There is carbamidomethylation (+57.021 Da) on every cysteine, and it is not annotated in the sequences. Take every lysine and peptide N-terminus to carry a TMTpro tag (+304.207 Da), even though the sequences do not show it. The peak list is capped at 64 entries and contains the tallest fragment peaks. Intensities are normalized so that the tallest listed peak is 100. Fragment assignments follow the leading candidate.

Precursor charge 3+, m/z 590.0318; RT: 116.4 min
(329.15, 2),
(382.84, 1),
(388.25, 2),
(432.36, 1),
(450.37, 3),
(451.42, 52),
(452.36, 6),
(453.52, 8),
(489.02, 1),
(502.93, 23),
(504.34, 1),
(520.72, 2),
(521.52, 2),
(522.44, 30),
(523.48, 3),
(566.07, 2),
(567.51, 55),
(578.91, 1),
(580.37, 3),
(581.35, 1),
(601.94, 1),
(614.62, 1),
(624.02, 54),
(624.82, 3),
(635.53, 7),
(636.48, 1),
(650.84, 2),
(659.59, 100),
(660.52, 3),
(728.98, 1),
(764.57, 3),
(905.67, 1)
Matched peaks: 451.42 (y1 +K) | 522.44 (y2 +A) | 635.53 (y3 +L) | 764.57 (y4 +E) | 453.52 (b6++) | 502.93 (b7++ +V) | 567.51 (b8++ +E) | 624.02 (b9++ +L) | 659.59 (b10++ +A) | 452.36 (y1 13C) | 523.48 (y2 13C) | 636.48 (y3 13C)
Sequences that fit:
1. TSIIDAVELAK [secure]
Elemental formula: C67[13C]14H140N14[15N]4O24; Precursor error: +5.5 ppm; Bonds covered: 5 of 10; Source protein: Single-strand DNA endonuclease ASTE1 (ASTE1, Q2TB18); Protein positions: 414-424; Precursor neutral mass: 1767.074 Da; Residues the ladder does not order: T1-A6

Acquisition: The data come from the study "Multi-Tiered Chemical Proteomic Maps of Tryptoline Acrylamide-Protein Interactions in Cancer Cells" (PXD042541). The sample was sourced from Homo sapiens. Conditions of this sample: strain: Ramos; material: cells. Proteins were digested with trypsin. Frag. method: CID. Low-resolution MS/MS; allow 0.5 m/z on fragment masses.